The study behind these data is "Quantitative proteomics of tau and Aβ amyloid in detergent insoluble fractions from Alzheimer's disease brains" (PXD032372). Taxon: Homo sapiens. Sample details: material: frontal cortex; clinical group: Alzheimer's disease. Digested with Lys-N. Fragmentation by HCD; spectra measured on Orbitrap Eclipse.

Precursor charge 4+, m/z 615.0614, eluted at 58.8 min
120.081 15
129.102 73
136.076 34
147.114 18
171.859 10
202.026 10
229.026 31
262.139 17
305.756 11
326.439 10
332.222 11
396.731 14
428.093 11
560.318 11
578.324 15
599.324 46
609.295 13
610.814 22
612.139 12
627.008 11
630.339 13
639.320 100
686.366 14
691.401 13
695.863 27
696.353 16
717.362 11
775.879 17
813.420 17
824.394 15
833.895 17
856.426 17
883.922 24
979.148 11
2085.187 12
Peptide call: KAPPPSLTDC[+57.0215]IGTVDSRAESIDK
Assignment confidence: very likely
Other candidates: none close
Chemical formula: C103H173N29O38S; Calculated mass: 2456.2217 Da; Mass error: -2.1 ppm; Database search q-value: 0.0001; From protein: Charged multivesicular body protein 5 (CHMP5, Q9NZZ3); Protein positions: 11-33; Precursor neutral mass: 2456.216 Da
Annotation: 639.320 y12++, 129.102 y1-H2O, 695.863 y13++, 883.922 y16++, 610.814 y11++, 147.114 y1, 262.139 y2, 775.879 y14++, 578.324 b6, 824.394 y15-H2O++, 396.731 b8++, 691.401 b7, 560.318 b6-H2O